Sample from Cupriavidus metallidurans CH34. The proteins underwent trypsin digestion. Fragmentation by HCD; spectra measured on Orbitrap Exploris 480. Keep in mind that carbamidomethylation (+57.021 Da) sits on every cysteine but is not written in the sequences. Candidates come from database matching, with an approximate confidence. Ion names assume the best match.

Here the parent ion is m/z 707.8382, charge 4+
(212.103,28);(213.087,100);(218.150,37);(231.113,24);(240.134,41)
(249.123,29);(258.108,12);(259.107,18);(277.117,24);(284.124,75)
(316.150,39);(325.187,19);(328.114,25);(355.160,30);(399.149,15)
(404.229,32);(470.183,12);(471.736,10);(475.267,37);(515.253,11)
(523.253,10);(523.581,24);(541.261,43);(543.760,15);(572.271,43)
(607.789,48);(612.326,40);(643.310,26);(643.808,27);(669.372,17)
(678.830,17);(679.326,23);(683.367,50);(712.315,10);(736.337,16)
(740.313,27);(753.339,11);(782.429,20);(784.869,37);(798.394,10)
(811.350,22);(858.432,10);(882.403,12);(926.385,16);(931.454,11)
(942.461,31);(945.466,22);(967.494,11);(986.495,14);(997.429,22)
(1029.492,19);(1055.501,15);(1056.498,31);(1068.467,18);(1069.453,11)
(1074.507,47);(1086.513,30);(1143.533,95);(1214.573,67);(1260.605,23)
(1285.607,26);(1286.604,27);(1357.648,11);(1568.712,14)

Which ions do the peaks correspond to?
int. PN (212.103), int. DP (213.087), y2 (218.150), int. EF-28 (249.123), int. DAA (258.108), int. EF-18 (259.107), int. EF (277.117), int. PDA (284.124), b3 (316.150), int. PNL (325.187), int. DPD (328.114), int. PDAA (355.160), int. DPDA (399.149), y3 (404.229), y8(2+) (471.736), y4 (475.267), y9(2+) (515.253), y16(3+) (523.581), int. PNLTD (541.261), y10(2+) (543.760), y11(2+) (572.271), y12(2+) (607.789), y5 (612.326), y13(2+) (643.310), y13(2+) isotope (643.808), y14(2+) (678.830), b12(2+) (679.326), y6 (683.367), y15(2+) (736.337), y7 (782.429), y16(2+) (784.869), b8 (931.454), y8 (942.461), y9 (1029.492), y10 (1086.513), y11 (1143.533), y12 (1214.573), b11 (1260.605), y13 (1285.607), y13 isotope (1286.604), b12 (1357.648), y16 (1568.712)

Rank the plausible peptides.
SVEFEKPNLTDPDAAAGGSCVAHAWAK, probability 0.99

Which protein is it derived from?
Quinolinate synthase (nadA, Q1LJC9), residues 8 to 34.